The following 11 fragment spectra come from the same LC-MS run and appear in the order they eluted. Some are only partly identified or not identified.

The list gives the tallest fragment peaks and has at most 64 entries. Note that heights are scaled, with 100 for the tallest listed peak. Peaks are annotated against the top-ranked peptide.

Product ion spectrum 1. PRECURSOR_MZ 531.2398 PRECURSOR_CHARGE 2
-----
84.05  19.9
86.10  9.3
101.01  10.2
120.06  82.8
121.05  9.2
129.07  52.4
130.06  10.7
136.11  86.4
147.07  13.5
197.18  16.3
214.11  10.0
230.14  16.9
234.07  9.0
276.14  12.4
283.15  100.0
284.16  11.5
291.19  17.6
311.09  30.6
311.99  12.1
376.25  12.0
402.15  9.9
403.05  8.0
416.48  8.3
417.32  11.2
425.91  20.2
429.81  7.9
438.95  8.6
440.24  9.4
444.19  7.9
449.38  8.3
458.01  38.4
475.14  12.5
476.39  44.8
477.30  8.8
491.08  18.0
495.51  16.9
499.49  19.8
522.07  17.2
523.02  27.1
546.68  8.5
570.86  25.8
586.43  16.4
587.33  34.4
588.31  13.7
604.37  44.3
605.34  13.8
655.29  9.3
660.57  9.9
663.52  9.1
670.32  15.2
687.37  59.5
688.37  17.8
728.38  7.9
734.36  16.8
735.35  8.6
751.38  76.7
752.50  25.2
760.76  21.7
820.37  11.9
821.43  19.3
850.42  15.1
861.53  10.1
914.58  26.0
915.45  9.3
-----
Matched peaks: 147.07 y1+; 234.07 y2+; 291.19 y3+; 476.39 y5+; 604.37 y6+; 751.38 y7+; 376.25 y7++; 914.58 y8+; 311.09 b2+; 129.07 y1-H2O+; 734.36 y7-NH3+; 440.24 b3-H2O+; 283.15 a2+; 458.01 b3+ or y8++; 586.43 b4+ or y6-H2O+; 136.11 immonium Y; 477.30 y5+ isotope; 605.34 y6+ isotope; 735.35 y7-NH3+ isotope; 752.50 y7+ isotope
ID: FYM[+15.9949]QGQGSK
How sure: 99%
Next best: nothing close
Monoisotopic mass: 1060.4648 Da
Bond coverage: 7 of 8
Protein match: Rhoptry neck protein RON5 (RON5, S8ERS3)
Observed mass: 1060.465 Da

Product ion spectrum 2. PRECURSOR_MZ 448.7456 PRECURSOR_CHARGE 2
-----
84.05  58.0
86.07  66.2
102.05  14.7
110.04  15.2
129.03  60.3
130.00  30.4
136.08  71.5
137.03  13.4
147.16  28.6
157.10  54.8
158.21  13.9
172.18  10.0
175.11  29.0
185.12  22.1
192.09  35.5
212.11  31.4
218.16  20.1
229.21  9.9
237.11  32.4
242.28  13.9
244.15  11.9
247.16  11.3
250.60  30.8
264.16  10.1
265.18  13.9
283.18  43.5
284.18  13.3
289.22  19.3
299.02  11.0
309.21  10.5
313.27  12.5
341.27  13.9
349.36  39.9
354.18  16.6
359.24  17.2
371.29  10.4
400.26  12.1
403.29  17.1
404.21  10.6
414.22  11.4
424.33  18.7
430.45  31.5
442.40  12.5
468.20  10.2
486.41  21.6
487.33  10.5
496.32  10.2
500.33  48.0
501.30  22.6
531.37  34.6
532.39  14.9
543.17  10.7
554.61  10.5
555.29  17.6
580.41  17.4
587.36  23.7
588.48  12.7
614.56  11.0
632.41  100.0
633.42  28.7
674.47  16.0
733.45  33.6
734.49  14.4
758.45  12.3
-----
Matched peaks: 175.11 y1+; 359.24 y3+; 430.45 y4+; 531.37 y5+; 632.41 y6+; 733.45 y7+; 265.18 b2+; 157.10 y1-H2O+; 229.21 y2-NH3+; 341.27 y3-H2O+; 247.16 b2-H2O+; 237.11 a2+; 86.07 immonium L/I; 532.39 y5+ isotope; 633.42 y6+ isotope; 734.49 y7+ isotope
ID: YTTTAIAR
How sure: 99%
Next best: nothing close
Monoisotopic mass: 895.4763 Da
Bond coverage: 6 of 7
Protein match: Microtubule-binding protein (TGME49_249990, A0A125YQ73)
Observed mass: 895.477 Da

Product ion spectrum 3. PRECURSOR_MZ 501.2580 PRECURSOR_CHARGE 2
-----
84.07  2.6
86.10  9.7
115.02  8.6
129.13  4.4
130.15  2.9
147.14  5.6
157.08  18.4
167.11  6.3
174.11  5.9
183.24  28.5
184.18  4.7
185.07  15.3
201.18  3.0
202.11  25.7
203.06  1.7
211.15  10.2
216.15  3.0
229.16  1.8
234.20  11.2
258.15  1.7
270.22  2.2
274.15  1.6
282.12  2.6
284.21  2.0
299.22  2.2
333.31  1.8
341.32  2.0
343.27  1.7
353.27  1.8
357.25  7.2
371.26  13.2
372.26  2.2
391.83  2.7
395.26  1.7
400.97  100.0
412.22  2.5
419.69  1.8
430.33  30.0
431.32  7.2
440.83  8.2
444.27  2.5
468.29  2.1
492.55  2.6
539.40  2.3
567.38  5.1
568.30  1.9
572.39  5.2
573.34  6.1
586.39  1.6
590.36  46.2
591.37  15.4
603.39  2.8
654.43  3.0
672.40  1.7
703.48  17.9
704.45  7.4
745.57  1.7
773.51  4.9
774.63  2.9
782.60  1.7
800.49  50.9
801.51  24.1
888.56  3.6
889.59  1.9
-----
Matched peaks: 147.14 y1+; 234.20 y2+; 333.31 y3+; 430.33 y4+; 590.36 y5+; 703.48 y6+; 800.49 y7+; 400.97 y7++; 202.11 b2+; 299.22 b3+; 129.13 y1-H2O+; 216.15 y2-H2O+; 573.34 y5-NH3+; 185.07 b2-NH3+; 282.12 b3-NH3+; 174.11 a2+; 86.10 immonium L/I; 431.32 y4+ isotope; 591.37 y5+ isotope; 704.45 y6+ isotope; 801.51 y7+ isotope
ID: SNPIC[+57.0215]PVSK
How sure: 99%
Next best: nothing close
Monoisotopic mass: 1000.5012 Da
Bond coverage: 7 of 8
Protein match: Microtubule associated protein SPM1 (SPM1, S8F1Y1)
Observed mass: 1000.501 Da

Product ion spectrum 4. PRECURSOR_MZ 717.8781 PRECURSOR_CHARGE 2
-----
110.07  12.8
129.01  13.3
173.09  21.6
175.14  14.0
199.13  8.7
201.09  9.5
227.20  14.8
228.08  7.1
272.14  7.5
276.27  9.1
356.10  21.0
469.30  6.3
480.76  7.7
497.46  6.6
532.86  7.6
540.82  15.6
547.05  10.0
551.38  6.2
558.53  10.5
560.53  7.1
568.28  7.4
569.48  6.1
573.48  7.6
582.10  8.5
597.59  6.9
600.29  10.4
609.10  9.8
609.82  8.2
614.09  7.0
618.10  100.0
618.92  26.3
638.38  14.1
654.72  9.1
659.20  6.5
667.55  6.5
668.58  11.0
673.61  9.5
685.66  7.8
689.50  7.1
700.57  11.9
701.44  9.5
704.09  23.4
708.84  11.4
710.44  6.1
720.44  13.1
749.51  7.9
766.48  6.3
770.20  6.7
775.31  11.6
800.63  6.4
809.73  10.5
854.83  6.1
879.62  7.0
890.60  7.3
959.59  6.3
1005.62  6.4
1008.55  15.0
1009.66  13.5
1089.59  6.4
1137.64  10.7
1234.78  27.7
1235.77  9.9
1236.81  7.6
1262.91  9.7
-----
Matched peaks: 276.27 y2+; 551.38 y4+; 638.38 y5+; 766.48 y6+; 879.62 y7+; 1008.55 y8+; 1137.64 y9+; 1234.78 y10+; 618.10 y10++; 668.58 y11++; 201.09 b2+; 129.01 y1-H2O+; 749.51 y6-NH3+; 173.09 a2+; 708.84 p-H2O++; 1235.77 y10+ isotope
ID: VTPEEIQSFKEK
How sure: 99%
Next best: nothing close
Monoisotopic mass: 1433.7402 Da
Bond coverage: 9 of 11
Protein match: Rhoptry metalloprotease toxolysin TLN1 (TLN1, S8G9G0)
Observed mass: 1433.742 Da

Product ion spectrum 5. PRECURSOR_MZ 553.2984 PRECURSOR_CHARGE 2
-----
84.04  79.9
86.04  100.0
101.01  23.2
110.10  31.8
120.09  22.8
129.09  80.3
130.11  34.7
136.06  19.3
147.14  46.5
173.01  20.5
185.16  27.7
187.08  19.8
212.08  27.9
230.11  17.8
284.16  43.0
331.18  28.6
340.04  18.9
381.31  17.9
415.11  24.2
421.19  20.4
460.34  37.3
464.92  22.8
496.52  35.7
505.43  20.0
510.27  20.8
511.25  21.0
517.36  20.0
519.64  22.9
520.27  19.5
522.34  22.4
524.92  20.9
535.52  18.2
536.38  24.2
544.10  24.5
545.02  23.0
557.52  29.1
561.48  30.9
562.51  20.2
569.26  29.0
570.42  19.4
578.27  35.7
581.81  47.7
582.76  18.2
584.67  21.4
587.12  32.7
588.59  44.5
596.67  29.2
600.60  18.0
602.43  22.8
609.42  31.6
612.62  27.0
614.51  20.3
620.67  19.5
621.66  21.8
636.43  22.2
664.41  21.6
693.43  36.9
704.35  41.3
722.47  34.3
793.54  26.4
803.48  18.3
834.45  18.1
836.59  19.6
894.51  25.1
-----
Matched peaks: 147.14 y1+; 381.31 y3+; 510.27 y4+; 609.42 y5+; 722.47 y6+; 793.54 y7+; 894.51 y8+; 496.52 y9++; 212.08 b2+; 129.09 y1-H2O+; 86.04 immonium L/I; 136.06 immonium Y
ID: NPTALVEAYK
How sure: 99%
Next best: nothing close
Monoisotopic mass: 1104.5815 Da
Bond coverage: 8 of 9
Protein match: Importin-beta N-terminal domain-containing protein (TGME49_223540, S8G5F5)
Observed mass: 1104.582 Da

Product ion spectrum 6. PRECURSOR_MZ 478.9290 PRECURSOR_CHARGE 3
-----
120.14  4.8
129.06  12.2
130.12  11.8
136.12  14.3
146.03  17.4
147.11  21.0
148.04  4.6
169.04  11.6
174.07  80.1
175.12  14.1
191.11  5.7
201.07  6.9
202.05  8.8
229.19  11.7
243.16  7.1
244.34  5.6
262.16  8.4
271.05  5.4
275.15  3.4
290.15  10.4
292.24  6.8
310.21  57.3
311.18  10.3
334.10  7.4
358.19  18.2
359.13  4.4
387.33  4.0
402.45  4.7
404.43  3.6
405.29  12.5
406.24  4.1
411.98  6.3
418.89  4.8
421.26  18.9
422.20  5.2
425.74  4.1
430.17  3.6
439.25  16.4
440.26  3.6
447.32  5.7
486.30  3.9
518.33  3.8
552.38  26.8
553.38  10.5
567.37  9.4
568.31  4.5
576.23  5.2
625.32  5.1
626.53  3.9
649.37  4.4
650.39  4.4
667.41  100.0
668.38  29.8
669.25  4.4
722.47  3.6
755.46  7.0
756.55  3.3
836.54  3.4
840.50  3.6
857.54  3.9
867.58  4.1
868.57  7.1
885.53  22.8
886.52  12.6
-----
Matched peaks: 147.11 y1+; 229.19 y3++; 625.32 y5+; 836.54 y7+; 418.89 y7++; 271.05 b3+; 486.30 b6+; 129.06 y1-H2O+; 439.25 y3-H2O+; 243.16 a3+; 120.14 immonium F; 136.12 immonium Y
ID: KAAASGIPNPAYFK
How sure: 65%
Next best: none of these (confidence 35%)
Observed mass: 1433.765 Da

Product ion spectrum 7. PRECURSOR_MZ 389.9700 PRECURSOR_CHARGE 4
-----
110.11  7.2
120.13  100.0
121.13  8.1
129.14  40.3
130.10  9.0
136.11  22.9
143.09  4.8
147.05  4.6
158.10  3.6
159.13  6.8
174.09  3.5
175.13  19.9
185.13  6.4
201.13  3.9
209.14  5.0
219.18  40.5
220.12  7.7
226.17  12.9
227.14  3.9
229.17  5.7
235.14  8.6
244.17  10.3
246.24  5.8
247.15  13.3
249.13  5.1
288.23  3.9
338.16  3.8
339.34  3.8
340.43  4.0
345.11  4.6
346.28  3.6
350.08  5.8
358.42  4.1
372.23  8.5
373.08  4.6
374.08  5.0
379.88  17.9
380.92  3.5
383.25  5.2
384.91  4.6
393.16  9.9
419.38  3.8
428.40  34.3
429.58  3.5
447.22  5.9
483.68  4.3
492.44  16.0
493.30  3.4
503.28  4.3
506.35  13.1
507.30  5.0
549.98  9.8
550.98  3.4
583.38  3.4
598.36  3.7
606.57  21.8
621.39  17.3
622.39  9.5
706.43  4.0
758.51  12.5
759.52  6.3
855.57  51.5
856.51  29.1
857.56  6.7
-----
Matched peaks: 175.13 y1+; 246.24 y2+; 393.16 y3+; 506.35 y4+; 621.39 y5+; 758.51 y6+; 379.88 y6++; 855.57 y7+; 428.40 y7++; 492.44 y8++; 549.98 y9++; 606.57 y10++; 247.15 b2+; 158.10 y1-NH3+; 219.18 a2+; 110.11 immonium H; 120.13 immonium F; 507.30 y4+ isotope; 759.52 y6+ isotope; 856.51 y7+ isotope
ID: VFVLDKPHDLFAR
How sure: 99%
Next best: nothing close
Monoisotopic mass: 1555.8511 Da
Bond coverage: 11 of 12
Protein match: Regulator of chromosome condensation (RCC1) repeat-containing protein (TGME49_310290, S8ES19)
Observed mass: 1555.851 Da

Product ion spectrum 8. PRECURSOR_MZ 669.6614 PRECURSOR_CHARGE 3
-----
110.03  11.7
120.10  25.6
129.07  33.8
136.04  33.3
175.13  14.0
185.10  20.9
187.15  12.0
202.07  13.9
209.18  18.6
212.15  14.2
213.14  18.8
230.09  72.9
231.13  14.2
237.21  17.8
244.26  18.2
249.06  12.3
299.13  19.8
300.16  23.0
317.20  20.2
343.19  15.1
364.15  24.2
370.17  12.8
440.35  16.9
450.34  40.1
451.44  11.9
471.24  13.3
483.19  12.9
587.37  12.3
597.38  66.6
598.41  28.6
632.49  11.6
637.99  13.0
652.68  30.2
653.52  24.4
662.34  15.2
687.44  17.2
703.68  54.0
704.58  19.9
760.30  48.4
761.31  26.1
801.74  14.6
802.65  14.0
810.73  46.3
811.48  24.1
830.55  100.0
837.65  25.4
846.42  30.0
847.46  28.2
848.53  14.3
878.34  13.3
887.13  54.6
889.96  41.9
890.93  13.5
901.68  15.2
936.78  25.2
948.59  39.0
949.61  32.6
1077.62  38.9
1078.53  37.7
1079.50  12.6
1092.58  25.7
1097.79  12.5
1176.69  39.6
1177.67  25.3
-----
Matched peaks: 175.13 y1+; 450.34 y4+; 597.38 y5+; 847.46 y7+; 948.59 y8+; 1077.62 y9+; 1176.69 y10+; 652.68 y11++; 703.68 y12++; 810.73 y14++; 846.42 y15++; 230.09 b2+; 317.20 b3+; 212.15 b2-H2O+; 213.14 b2-NH3+; 300.16 b3-NH3+; 370.17 b4-H2O+; 471.24 b5-H2O+; 299.13 b3-H2O+ or y5++; 760.30 y13++ or y6+; 120.10 immonium F; 136.04 immonium Y; 451.44 y4+ isotope; 598.41 y5+ isotope; 848.53 y7+ isotope; 1177.67 y10+ isotope
ID: DNSATITKVETSYFSSTR
How sure: 99%
Next best: nothing close
Monoisotopic mass: 2005.9593 Da
Bond coverage: 12 of 17
Protein match: Alba 2 (TGME49_218820, A0A125YFQ8)
Observed mass: 2005.962 Da

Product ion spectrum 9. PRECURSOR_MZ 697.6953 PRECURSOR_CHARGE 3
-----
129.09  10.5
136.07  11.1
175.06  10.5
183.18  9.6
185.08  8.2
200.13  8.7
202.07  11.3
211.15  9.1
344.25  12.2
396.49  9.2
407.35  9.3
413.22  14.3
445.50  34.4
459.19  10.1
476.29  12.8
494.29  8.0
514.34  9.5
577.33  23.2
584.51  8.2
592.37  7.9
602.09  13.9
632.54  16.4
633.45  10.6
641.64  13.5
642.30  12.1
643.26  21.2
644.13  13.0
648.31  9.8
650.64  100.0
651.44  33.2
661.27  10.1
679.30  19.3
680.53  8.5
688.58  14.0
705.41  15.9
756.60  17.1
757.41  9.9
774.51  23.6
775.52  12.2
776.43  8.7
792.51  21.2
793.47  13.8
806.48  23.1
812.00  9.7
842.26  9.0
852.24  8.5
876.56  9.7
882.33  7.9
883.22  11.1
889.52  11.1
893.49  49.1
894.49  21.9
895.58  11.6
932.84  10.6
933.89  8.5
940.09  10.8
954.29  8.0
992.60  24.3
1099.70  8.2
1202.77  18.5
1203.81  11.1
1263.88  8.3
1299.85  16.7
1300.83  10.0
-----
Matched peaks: 476.29 y4+; 577.33 y5+; 705.41 y6+; 806.48 y7+; 893.49 y8+; 992.60 y9+; 1202.77 y11+; 602.09 y11++; 1299.85 y12+; 650.64 y12++; 202.07 b3+; 679.30 b8+; 792.51 b9+; 889.52 b10+; 445.50 b10++; 1099.70 b12+; 344.25 y3-H2O+; 413.22 b6-H2O+; 514.34 b7-H2O+; 661.27 b8-H2O+; 774.51 b9-H2O+; 775.52 b9-H2O+ isotope; 793.47 b9+ isotope; 894.49 y8+ isotope; 1203.81 y11+ isotope; 1300.83 y12+ isotope
ID: SGGAGTTFLPPLVSTQTNQSK
How sure: 99%
Next best: nothing close
Monoisotopic mass: 2090.0644 Da
Bond coverage: 10 of 20
Protein match: Uncharacterized protein (TGME49_292950, A0A125YMU5)
Observed mass: 2090.064 Da

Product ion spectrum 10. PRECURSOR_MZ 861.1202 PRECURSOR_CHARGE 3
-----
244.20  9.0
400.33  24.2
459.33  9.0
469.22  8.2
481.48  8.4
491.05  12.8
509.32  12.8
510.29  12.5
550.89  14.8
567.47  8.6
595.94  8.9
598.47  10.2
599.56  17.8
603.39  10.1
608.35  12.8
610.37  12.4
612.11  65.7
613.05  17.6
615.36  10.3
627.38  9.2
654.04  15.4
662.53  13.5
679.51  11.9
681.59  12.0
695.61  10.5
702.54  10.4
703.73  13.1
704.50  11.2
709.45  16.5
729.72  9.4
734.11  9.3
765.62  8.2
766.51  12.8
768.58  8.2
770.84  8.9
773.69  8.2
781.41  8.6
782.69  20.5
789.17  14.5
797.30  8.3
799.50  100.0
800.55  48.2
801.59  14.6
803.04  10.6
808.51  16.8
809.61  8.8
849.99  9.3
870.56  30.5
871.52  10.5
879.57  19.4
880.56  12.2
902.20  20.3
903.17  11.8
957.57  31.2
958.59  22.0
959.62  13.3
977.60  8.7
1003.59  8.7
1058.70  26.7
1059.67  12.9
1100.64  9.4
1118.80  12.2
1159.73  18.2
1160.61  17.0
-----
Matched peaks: 244.20 y2+; 459.33 y4+; 615.36 y6+; 702.54 y7+; 799.50 y8+; 400.33 y8++; 870.56 y9+; 957.57 y10+; 1058.70 y11+; 1159.73 y12+; 610.37 b7+; 709.45 b8+; 879.57 b10+; 1003.59 b23-H2O++; 808.51 b9+ or y17++; 800.55 y8+ isotope; 871.52 y9+ isotope; 880.56 b10+ isotope; 958.59 y10+ isotope; 1059.67 y11+ isotope
ID: LSPPSGAVVASLTGNATTSAPSGVQSPK
How sure: 90%
Next best: nothing close
Monoisotopic mass: 2580.3395 Da
Bond coverage: 12 of 27
Protein match: Uncharacterized protein (TGME49_250820, A0A125YIE5)
Observed mass: 2580.339 Da

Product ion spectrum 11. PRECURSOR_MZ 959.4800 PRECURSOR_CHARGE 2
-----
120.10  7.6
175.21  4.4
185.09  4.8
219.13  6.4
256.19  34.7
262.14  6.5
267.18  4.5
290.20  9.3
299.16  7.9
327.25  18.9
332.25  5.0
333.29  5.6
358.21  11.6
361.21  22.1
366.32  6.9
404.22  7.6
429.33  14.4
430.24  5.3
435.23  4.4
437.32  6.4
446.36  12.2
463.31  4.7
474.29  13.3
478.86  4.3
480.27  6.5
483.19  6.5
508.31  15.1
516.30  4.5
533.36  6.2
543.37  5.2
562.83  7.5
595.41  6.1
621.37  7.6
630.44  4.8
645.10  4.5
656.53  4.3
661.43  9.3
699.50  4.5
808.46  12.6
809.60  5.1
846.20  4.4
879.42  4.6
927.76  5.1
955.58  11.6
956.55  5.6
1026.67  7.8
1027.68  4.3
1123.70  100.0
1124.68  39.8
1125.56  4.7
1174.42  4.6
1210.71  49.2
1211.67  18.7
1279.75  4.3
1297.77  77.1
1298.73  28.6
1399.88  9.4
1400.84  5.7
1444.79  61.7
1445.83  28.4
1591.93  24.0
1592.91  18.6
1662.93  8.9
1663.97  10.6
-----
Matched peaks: 175.21 y1+; 262.14 y2+; 333.29 y3+; 404.22 y4+; 533.36 y5+; 661.43 y6+; 808.46 y7+; 955.58 y8+; 1026.67 y9+; 1123.70 y10+; 1210.71 y11+; 1297.77 y12+; 1444.79 y13+; 1591.93 y14+; 1662.93 y15+; 256.19 b3+; 327.25 b4+; 474.29 b5+; 621.37 b6+; 516.30 y5-NH3+; 1279.75 y12-H2O+; 446.36 a5+; 120.10 immonium F; 809.60 y7+ isotope; 956.55 y8+ isotope; 1027.68 y9+ isotope; 1124.68 y10+ isotope; 1211.67 y11+ isotope; 1298.73 y12+ isotope; 1445.83 y13+ isotope; 1592.91 y14+ isotope; 1663.97 y15+ isotope
ID: AAIAFFSSPAFFQEAASR
How sure: 99%
Next best: nothing close
Monoisotopic mass: 1916.9421 Da
Bond coverage: 15 of 17
Protein match: Uncharacterized protein (TGME49_272155, S8GJ81)
Observed mass: 1916.945 Da

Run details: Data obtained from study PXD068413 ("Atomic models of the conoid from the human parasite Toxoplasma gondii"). This one is from Toxoplasma gondii. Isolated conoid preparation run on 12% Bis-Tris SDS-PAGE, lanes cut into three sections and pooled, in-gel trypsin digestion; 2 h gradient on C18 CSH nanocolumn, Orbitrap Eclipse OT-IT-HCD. Proteins were proteolysed with trypsin. MS instrument: Orbitrap Eclipse. Expect fragment mass errors of up to 0.5 m/z.